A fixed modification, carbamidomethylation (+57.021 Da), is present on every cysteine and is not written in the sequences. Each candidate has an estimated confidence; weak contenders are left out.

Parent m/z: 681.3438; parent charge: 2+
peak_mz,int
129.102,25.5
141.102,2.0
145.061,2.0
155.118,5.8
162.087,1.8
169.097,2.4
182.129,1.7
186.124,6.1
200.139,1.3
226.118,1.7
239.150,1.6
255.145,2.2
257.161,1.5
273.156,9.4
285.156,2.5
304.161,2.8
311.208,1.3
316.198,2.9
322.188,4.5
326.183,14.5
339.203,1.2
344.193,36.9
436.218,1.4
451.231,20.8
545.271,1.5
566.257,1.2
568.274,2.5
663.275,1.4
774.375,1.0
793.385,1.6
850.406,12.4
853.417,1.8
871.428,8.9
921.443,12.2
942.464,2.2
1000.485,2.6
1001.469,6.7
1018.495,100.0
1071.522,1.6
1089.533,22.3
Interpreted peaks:
| m/z | ion |
|---|---|
| 1018.495 | y9 |
| 344.193 | b4 |
| 1089.533 | y10 |
| 451.231 | y3 |
| 326.183 | b4-H2O |
| 850.406 | y7 |
| 921.443 | y8 |
| 273.156 | b3 |
| 1001.469 | y9-NH3 |
| 186.124 | internal GK |
| 322.188 | y2 |
| 316.198 | a4 |
| 1000.485 | y9-H2O |
| 285.156 | b7 2+ |
| 568.274 | internal PAGLND |
| 169.097 | internal AP |
| 255.145 | b3-H2O |
| 145.061 | b2 |
| 141.102 | internal AP-CO |
| 226.118 | internal PAG |
| 793.385 | y6 |
| 1071.522 | y10-H2O |
| 545.271 | y10 2+ |
| 257.161 | internal GKA |
| 663.275 | y5-NH3 |
| 200.139 | internal KA |
| 339.203 | internal PAGL |
| 566.257 | y4 |
Candidate: SGKAPAGLNDERF - 99%
Modified residues: none
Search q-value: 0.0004
From protein: NUC153 domain-containing protein (CELE_F58B3.4, Q20969)
Location: 6-18
Protein's organism: Caenorhabditis elegans
Neutral mass: 1360.673 Da
Cleavage: one end was not made by the enzyme

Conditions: The sample was taken from Caenorhabditis elegans. Conditions of this sample: strain: syp-4::ha(ie29); gfp::cosa-1(meIs8); genotype: HA-tagged SYP-4, GFP-tagged COSA-1; material: meiotic nuclei from germline; time: young adult (48 hours after L1); medium: peptone-enriched nematode growth medium with E. coli OP50; treatment: bait: anti-HA antibody (SYP-4::HA); extract: anti-HA immunoprecipitation, in-gel digestion. The sample was digested using chymotrypsin.